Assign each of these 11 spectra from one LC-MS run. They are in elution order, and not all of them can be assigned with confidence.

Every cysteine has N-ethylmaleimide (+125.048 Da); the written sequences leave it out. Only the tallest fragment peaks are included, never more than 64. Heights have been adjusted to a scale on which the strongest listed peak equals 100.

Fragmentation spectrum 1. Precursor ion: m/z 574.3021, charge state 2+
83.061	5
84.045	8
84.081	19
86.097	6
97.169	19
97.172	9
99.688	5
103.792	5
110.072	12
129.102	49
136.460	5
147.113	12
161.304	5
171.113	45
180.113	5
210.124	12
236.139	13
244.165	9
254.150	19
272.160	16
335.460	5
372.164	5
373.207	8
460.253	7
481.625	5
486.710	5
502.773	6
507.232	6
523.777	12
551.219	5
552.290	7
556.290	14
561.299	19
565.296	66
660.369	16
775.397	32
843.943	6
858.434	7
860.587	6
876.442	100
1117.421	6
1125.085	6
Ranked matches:
- [+42.0106]-TKTDVTTSPR [80%]
Peak assignments:
84.081  imm(K-NH3)
244.165  a2
254.150  b2-H2O
272.160  b2
373.207  b3
460.253  y4
502.773  y9^2
561.299  y5
565.296  parent-H2O^2
660.369  y6
775.397  y7
858.434  b8-H2O
876.442  b8

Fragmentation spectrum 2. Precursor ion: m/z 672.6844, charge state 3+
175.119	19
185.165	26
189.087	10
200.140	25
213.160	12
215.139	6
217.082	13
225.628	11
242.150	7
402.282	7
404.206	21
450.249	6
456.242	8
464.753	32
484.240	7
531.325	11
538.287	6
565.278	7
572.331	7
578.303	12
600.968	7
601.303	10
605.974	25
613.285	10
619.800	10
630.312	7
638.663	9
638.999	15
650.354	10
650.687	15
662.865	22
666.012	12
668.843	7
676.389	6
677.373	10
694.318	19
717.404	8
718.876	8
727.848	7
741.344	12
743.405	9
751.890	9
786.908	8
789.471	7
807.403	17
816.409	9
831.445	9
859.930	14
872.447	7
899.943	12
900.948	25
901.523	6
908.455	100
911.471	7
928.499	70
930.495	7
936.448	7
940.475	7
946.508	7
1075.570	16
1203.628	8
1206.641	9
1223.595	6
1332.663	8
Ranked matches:
- AKPSEGLEQFPNWEVKR as its M+1 isotope [99%]
Formula: C91H139N25O27
Calculated mass: 2014.0272 Da
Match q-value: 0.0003
Taxon: Drosophila melanogaster
Peak assignments:
175.119  y1
189.087  internal SE-CO
200.140  b2
217.082  internal SE
402.282  y3
456.242  y7-NH3^2
464.753  y7^2
484.240  internal PSEGL
531.325  y4
538.287  y8^2
605.974  y15^3
613.285  internal PSEGLE
717.404  y5
751.890  y12^2
807.403  y13-H2O^2
816.409  y13^2
831.445  y6
859.930  y14^2
899.943  y15-NH3^2
908.455  y15^2
911.471  y7-NH3
928.499  y7
940.475  b9
1075.570  y8
1203.628  y9
1332.663  y10

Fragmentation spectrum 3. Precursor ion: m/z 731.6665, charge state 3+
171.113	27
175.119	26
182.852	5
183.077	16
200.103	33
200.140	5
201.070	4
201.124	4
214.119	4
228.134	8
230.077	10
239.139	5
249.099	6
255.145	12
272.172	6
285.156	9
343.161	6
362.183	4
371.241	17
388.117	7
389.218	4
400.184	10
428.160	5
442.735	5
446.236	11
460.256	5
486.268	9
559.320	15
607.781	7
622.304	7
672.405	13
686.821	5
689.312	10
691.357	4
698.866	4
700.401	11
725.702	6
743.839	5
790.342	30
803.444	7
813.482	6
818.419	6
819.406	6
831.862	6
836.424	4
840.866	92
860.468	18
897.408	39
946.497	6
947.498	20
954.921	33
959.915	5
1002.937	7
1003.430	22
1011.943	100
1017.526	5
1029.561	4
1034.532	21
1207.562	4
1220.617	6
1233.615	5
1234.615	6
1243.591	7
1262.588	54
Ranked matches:
- AVNDLTDSYGQEW[+3.9949]TYRDR [35%]
Peak assignments:
171.113  b2
175.119  y1
214.119  internal VN
230.077  internal ND
285.156  b3
343.161  internal NDL
400.184  b4
607.781  y9^2
689.312  y10^2
790.342  y12^2
831.862  y13-H2O^2
840.866  y13^2
897.408  y14^2
954.921  y15^2
1002.937  y16-H2O^2
1003.430  y16-NH3^2
1011.943  y16^2

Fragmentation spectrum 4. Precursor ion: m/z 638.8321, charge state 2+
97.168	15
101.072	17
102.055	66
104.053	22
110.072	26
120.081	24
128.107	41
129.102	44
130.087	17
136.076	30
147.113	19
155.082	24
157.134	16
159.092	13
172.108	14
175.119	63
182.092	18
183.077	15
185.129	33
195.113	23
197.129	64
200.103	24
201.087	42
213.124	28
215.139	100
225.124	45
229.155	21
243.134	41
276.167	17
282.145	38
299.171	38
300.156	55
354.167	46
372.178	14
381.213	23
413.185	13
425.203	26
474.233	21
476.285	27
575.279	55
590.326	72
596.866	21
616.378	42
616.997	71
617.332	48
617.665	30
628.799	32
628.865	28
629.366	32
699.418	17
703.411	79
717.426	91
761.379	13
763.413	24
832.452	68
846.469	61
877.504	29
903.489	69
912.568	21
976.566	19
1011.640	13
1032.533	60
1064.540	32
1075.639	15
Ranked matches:
- [+42.0106]-LGSMETGTALVR [85%]
Formula: C53H93N15O19S
Calculated mass: 1275.6493 Da
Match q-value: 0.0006
Taxon: Drosophila melanogaster
Peak assignments:
102.055  imm(E)
104.053  imm(M)
128.107  a1
175.119  y1
185.129  a2
195.113  b2-H2O
213.124  b2
282.145  b3-H2O
300.156  b3
413.185  b4-H2O
616.378  y6
699.418  y7-H2O
717.426  y7
846.469  y8
1064.540  y10

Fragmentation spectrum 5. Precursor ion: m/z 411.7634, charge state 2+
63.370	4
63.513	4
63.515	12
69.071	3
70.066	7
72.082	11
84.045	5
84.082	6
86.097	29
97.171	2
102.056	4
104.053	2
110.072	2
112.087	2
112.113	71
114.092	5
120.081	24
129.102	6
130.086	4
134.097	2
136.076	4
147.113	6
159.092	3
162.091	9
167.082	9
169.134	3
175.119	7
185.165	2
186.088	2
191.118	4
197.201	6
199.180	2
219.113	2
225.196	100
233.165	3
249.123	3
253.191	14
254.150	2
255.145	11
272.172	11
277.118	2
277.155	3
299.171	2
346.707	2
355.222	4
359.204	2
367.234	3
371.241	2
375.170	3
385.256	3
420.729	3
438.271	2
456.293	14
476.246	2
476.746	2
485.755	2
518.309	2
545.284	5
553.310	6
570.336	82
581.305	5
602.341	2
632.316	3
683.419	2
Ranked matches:
- [+26.0157]-LINAIPR [85%]
Calculated mass: 821.5123 Da
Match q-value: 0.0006
Taxon: Drosophila melanogaster
Peak assignments:
70.066  imm(P)
86.097  imm(L/I)
112.087  imm(R-NH3)
112.113  a1
175.119  y1
186.088  internal NA
225.196  a2
253.191  b2
255.145  y2-NH3
272.172  y2
277.155  y5-NH3^2
299.171  internal INA
367.234  b3
385.256  y3
438.271  b4
456.293  y4
553.310  y5-NH3
570.336  y5
683.419  y6

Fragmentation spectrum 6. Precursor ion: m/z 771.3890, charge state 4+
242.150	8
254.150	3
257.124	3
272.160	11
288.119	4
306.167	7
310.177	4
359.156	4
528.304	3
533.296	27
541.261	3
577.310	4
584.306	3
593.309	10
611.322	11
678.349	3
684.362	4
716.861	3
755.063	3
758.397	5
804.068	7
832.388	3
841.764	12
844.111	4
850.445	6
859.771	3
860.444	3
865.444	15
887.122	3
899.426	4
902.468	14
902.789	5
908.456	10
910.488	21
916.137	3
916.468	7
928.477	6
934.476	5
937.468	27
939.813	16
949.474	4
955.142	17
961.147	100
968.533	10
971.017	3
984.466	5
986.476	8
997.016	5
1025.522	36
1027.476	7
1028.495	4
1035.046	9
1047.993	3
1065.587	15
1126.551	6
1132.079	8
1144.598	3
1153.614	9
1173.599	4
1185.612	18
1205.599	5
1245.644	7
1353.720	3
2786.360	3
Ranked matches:
- TVASEALM[+15.9949]NVGHTATASASLKDPLTSTTYK as its M+1 isotope [90%]
Formula: C131H217N35O48S
Calculated mass: 3080.5336 Da
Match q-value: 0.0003
Taxon: Drosophila melanogaster
Peak assignments:
254.150  b3-H2O
272.160  b3
288.119  internal ASE
310.177  y2
359.156  internal ASEA
541.261  b6-H2O
577.310  y10^2
755.063  y22^3
804.068  y23^3
841.764  y24^3
865.444  y25^3
899.426  b19-H2O^2
908.456  y26^3
910.488  y8
937.468  y27^3
961.147  y28^3
997.016  y19^2
1025.522  y9
1126.551  b23-NH3^2
1132.079  y22^2
1153.614  y10
1173.599  y23-CH4SO^2
1205.599  y23^2
1353.720  y12

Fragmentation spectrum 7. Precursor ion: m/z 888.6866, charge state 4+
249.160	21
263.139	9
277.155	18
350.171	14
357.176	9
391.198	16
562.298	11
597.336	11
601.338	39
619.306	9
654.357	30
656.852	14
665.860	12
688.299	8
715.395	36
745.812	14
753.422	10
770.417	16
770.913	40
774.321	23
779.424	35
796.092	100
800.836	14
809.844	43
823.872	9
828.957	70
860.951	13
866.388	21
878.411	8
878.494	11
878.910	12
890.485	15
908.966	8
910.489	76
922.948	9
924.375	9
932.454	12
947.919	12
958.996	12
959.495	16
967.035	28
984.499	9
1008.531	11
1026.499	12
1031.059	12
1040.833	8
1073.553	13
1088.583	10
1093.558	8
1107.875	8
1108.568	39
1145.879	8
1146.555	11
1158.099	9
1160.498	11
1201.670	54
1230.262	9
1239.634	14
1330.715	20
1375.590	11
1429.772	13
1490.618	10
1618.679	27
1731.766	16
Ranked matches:
- YLERPDTGCSGADGALYVQVEPTLHVGPPGAQK as its M+1 isotope [99%]
Formula: C156H240N42O51S
Calculated mass: 3549.7198 Da
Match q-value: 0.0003
Peak assignments:
249.160  a2
263.139  internal YV
277.155  b2
357.176  internal QVE
391.198  internal YVQ
562.298  b4
597.336  y6
601.338  y12^2
654.357  y7
656.852  y13-H2O^2
665.860  y13^2
688.299  b12^2
715.395  y14^2
745.812  b13^2
753.422  y8
770.417  y15-H2O^2
770.913  y15-NH3^2
774.321  b14^2
779.424  y15^2
800.836  b15-H2O^2
809.844  b15^2
828.957  y16^2
866.388  b16^2
890.485  y9
910.489  y17^2
932.454  b8
947.919  b17^2
967.035  y18^2
1031.059  y20^2
1088.583  y21^2
1160.498  b9
1201.670  y12
1330.715  y13
1375.590  b12
1429.772  y14
1490.618  b13
1618.679  b15
1731.766  b16

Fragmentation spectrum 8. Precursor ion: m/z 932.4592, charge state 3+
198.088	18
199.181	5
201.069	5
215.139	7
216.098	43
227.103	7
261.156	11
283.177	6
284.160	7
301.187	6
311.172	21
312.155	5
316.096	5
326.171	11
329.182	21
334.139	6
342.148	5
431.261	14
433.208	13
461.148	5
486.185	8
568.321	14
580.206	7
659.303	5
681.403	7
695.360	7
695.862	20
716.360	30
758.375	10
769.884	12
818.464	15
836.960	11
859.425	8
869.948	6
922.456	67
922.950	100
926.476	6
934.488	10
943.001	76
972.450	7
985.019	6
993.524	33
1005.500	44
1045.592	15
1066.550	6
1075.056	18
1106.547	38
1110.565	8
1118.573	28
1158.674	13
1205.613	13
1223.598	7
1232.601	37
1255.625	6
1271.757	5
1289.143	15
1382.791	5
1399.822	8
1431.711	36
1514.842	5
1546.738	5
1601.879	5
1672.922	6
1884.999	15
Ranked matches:
- NTLCSYTPDASDQLLNLHLHGINK as its M+3 isotope [99%]
Formula: C121H190N34O40S
Calculated mass: 2791.3599 Da
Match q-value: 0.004
Taxon: Drosophila melanogaster
Peak assignments:
198.088  b2-H2O
215.139  internal TL
216.098  b2
261.156  y2
301.187  a3
311.172  b3-H2O
312.155  b3-NH3
316.096  internal CS
329.182  b3
342.148  internal LC
431.261  y4
486.185  internal PDASD
568.321  y5
580.206  internal CSYT
681.403  y6
818.464  y7
836.960  y15^2
934.488  y17-NH3^2
943.001  y17^2
985.019  y18-NH3^2
993.524  y18^2
1045.592  y9
1066.550  y19-NH3^2
1075.056  y19^2
1118.573  y20^2
1158.674  y10
1223.598  y21-H2O^2
1232.601  y21^2
1271.757  y11
1289.143  y22^2
1382.791  y12-NH3
1399.822  y12
1514.842  y13
1601.879  y14
1672.922  y15
1884.999  y17

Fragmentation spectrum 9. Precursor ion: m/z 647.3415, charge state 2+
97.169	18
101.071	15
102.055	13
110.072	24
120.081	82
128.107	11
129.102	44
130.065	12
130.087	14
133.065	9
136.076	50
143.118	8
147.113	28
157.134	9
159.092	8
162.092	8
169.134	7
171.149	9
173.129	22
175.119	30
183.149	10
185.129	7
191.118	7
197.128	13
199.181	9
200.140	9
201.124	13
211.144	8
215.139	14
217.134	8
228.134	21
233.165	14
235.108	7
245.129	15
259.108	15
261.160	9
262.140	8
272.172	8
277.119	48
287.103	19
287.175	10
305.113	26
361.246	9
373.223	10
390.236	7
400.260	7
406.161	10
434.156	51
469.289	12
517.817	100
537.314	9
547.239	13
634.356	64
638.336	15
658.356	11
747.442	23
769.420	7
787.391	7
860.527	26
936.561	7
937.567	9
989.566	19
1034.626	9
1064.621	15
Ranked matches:
- [+42.0106]-DFELLPFKDK [75%]
Peak assignments:
102.055  imm(E)
120.081  imm(F)
129.102  y1-H2O
130.087  y1-NH3
147.113  y1
262.140  y2
277.119  a2
287.103  b2-H2O
305.113  b2
373.223  internal PFK
390.236  y3
406.161  a3
434.156  b3
547.239  b4
634.356  y5
638.336  parent-H2O^2
747.442  y6
860.527  y7
989.566  y8

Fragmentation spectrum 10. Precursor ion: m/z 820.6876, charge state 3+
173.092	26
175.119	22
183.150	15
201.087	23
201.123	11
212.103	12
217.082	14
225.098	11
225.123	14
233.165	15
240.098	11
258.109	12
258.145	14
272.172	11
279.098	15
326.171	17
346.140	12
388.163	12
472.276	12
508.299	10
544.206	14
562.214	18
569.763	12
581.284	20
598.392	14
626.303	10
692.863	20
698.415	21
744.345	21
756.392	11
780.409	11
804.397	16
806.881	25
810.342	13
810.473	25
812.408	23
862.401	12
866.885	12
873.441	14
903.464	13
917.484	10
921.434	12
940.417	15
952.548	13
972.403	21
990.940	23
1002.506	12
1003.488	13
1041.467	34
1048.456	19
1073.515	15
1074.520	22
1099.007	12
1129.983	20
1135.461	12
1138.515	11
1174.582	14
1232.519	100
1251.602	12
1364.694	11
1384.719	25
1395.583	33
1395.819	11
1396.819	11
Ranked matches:
- EAYDTFLSHYPYCYGYWR as its M+1 isotope [99%]
Formula: C118H147N25O32S
Calculated mass: 2458.0365 Da
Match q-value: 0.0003
Taxon: Drosophila melanogaster
Peak assignments:
173.092  a2
175.119  y1
201.087  b2
346.140  b3-H2O
388.163  internal SHY
562.214  b5-H2O
581.284  y4
744.345  y5
810.342  y11^2
866.885  y12^2
940.417  y13^2
972.403  y6
990.940  y14^2
1048.456  y15^2
1129.983  y16^2
1135.461  y7
1232.519  y8
1395.583  y9

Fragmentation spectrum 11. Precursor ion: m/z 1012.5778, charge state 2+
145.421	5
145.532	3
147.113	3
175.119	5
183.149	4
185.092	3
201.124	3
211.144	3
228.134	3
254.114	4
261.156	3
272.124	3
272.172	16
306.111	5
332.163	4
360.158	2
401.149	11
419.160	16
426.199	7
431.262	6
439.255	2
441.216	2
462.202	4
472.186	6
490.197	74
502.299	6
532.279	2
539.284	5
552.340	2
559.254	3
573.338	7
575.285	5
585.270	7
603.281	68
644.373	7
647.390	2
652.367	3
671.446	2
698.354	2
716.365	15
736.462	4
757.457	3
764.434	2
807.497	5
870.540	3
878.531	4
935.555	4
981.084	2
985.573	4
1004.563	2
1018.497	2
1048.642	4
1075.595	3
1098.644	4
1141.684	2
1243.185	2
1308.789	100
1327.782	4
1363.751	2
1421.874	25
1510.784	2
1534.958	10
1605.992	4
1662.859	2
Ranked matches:
- [+26.0157]-SASM[+15.9949]ALLPLLDLLAAAGINK [90%]
Calculated mass: 2023.1387 Da
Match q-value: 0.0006
Taxon: Drosophila melanogaster
Peak assignments:
147.113  y1
183.149  internal LP-CO
185.092  b2
211.144  internal LP
228.134  internal IN
254.114  b3-H2O
261.156  y2
272.124  b3
306.111  internal ASM[+15.9949]
332.163  internal M[+15.9949]AL
401.149  b4-H2O
419.160  b4
426.199  b5-CH4SO
431.262  y4
439.255  internal PLLD
462.202  a5
472.186  b5-H2O
490.197  b5
502.299  y5
539.284  b6-CH4SO
552.340  internal PLLDL
573.338  y6
575.285  a6
585.270  b6-H2O
603.281  b6
644.373  y7
652.367  b7-CH4SO
698.354  b7-H2O
716.365  b7
757.457  y8
870.540  y9
985.573  y10
1098.644  y11
1308.789  y13
1421.874  y14
1534.958  y15
1605.992  y16

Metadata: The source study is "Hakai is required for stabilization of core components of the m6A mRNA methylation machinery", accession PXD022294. The sample derives from Drosophila melanogaster. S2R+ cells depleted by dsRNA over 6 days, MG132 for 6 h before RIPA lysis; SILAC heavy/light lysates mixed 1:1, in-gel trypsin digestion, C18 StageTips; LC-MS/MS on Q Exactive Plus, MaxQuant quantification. Conditions of this sample: strain: S2R+; material: cells; genotype: control knockdown (lacZ dsRNA). The proteins were cleaved with trypsin. Mass spectrometer: Q Exactive Plus. Fragmentation method: HCD.